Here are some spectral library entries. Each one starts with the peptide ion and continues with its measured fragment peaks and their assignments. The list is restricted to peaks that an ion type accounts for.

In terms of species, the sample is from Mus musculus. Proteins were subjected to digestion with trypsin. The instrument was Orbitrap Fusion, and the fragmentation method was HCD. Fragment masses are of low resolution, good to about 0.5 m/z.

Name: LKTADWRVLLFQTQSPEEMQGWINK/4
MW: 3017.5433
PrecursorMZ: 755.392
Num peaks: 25
129.13 100 y1-H2O
159.08 51 immonium W
242.14 38 b2
261.10 78 y2
356.09 26 y3-H2O
374.15 37 y3
529.29 29 b5
596.97 22 b15 3+
599.07 63 b10 2+
617.13 59 y5
672.42 43 b11 2+ or b17 3+
736.52 52 b12 2+
786.98 55 b13 2+
851.04 37 b14 2+
876.38 47 y7
894.40 95 b15 2+
943.48 29 b16 2+
1005.41 50 y8
1007.64 33 b17 2+
1072.11 44 b18 2+
1134.53 18 y9
1231.56 89 y10
1232.48 25 y10 M+1
1318.56 17 y11
1547.74 15 y13
Match probability: 99%

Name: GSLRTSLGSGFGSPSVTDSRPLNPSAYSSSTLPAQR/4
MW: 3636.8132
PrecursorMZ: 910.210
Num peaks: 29
136.06 31 immonium Y
175.08 10 y1
236.24 13 y4 2+
471.21 100 y4
472.18 24 y4 M+1
584.36 39 y5
604.38 24 b13 2+
685.38 27 y6
696.31 13 b15 2+
772.36 35 y7 or b8
796.47 23 b17 2+ or y15 2+
859.36 48 y8 or b9
898.33 16 b10-H2O or b27 3+
916.37 30 b10
946.37 35 y9
947.48 19 y9 M+1
966.62 26 y18 2+ or b20-H2O 2+
975.16 17 y29 3+ or b20 2+
1024.15 16 y19 2+ or b21 2+
1074.63 40 y20 2+
1080.50 22 b22 2+
1109.52 26 y10
1137.74 66 b23 2+
1180.53 21 y11
1207.54 63 b13
1216.36 81 y23 2+
1265.39 82 b26 2+
1288.37 38 y25 2+
1346.72 21 b27 2+
Match probability: 99%

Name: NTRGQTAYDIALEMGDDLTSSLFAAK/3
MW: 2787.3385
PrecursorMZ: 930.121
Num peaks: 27
129.13 25 y1-H2O
136.15 34 immonium Y
218.10 27 y2
289.18 26 y3
436.24 47 y4
437.17 19 y4 M+1
504.29 64 b9 2+
560.84 46 b10 2+
587.42 24 b11-H2O 2+
596.31 70 b11 2+
653.00 20 b12 2+
658.13 24 b6
678.49 31 y13 2+
723.41 33 y7
824.37 33 y8
892.24 35 y25 3+ or b8
937.43 35 y9
1007.46 93 b9
1120.47 61 b10 or b21 2+
1191.51 95 b11
1192.52 40 b11 M+1
1224.60 100 y12
1225.56 38 y12 M+1
1304.67 19 b12
1355.58 72 y13
1356.71 30 y13 M+1
1433.73 33 b13
Match probability: 99%

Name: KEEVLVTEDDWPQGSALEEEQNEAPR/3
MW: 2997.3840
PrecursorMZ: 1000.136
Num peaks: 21
159.11 90 immonium W
272.16 82 y2
343.20 68 y3
486.28 27 b4
586.44 32 y5
599.28 49 b5
670.32 27 a6
698.35 94 b6
699.37 45 b6 M+1
799.40 44 b7
827.88 88 y15 2+
843.21 48 y7
921.09 56 y16 2+
972.47 82 y8
973.49 47 y8 M+1
1101.37 100 y9
1214.49 87 y10
1215.52 49 y10 M+1
1328.94 48 b23 2+
1429.57 63 y13
1430.51 39 y13 M+1
Match probability: 99%

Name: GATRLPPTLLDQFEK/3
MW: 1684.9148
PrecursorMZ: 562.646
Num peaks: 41
129.13 22 b2 or y1-H2O
147.05 22 y1
258.12 12 y2-H2O
276.09 14 y2
298.71 68 b6 2+
347.22 22 b7 2+
386.20 21 b4
397.60 15 b8 2+
423.27 17 y3
445.33 27 b9-H2O 2+
454.32 12 b9 2+
471.29 16 a5
499.28 57 b5
500.29 12 b5 M+1
534.25 12 y4-NH3
551.17 35 y4
556.64 43 precursor-H2O 3+
585.35 14 y10-H2O 2+
666.26 70 y5
667.27 24 y5 M+1
776.37 43 b8-H2O
779.33 100 y6
780.36 36 y6 M+1
794.37 41 b8
795.47 19 b8 M+1
889.46 5 b9-H2O
892.42 28 y7
893.50 11 y7 M+1
907.47 29 b9
908.54 14 b9 M+1
975.57 5 y8-H2O
993.52 20 y8
994.41 8 y8 M+1
1003.48 8 b10-NH3
1004.43 4 b10-NH3 M+1
1072.49 10 y9-H2O
1073.61 6 y9-H2O M+1
1090.58 8 y9
1091.55 4 y9 M+1
1117.56 4 b11-H2O
1245.62 3 b12-H2O
Match probability: 99%

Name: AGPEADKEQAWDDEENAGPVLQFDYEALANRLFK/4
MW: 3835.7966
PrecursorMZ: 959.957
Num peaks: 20
129.16 14 b2 or y1-H2O
136.11 14 immonium Y
159.01 33 immonium W
226.06 7 b3
426.19 13 b5
661.18 8 y17 3+
707.41 15 b13 2+
744.10 11 y12 2+
780.29 9 b8-H2O
808.03 14 y13 2+
861.45 14 y7
864.57 18 y14 2+
962.61 49 y16 2+
991.17 100 y17 2+
1026.73 41 y18 2+
1083.73 30 y19 2+
1148.27 25 y20 2+
1183.54 19 b11
1270.24 14 y22 2+
1327.92 17 y23 2+
Match probability: 99%